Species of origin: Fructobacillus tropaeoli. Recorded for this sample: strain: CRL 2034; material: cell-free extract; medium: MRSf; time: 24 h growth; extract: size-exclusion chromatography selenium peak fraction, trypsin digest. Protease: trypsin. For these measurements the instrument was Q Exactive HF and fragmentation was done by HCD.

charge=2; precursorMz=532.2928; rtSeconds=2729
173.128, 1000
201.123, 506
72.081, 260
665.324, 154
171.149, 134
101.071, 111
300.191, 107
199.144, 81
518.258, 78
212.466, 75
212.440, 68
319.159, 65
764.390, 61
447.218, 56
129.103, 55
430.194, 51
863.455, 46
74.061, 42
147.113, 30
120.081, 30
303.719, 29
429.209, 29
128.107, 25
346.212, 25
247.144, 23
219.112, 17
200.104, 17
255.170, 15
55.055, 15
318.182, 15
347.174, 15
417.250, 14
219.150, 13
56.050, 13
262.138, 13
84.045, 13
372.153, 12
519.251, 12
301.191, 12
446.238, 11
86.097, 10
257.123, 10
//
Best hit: TVVVFAQGDK
Conf.: very strong
Molecular formula: C48H78N12O15 | Calculated mass: 1062.5710 Da | Precursor error: +0.1 ppm | Matched intensity: 91% | Bonds covered: 8 of 9 | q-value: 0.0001 | From protein: Large ribosomal subunit protein uL1 (rplA, A0A3F3H4S8) | Position in protein: 75-84 | Taxon: Fructobacillus tropaeoli | Precursor neutral mass: 1062.571 Da
Peak annotations: 72.081 = imm(V), 74.061 = a(1), 84.045 = imm(Q-NH3), 101.071 = imm(Q), 120.081 = imm(F), 129.103 = y(1)-H2O, 147.113 = y(1), 171.149 = internal VV-CO, 173.128 = a(2), 199.144 = internal VV, 200.104 = internal AQ, 201.123 = b(2), 219.112 = internal FA, 219.150 = internal VF-CO, 247.144 = internal VF, 257.123 = internal AQG, 262.138 = y(2), 300.191 = b(3), 318.182 = internal VFA, 319.159 = y(3), 346.212 = internal VVF, 372.153 = internal AQGD, 417.250 = internal VVFA, 429.209 = y(4)-H2O, 430.194 = y(4)-NH3, 446.238 = internal VFAQ, 447.218 = y(4), 518.258 = y(5), 665.324 = y(6), 764.390 = y(7), 863.455 = y(8)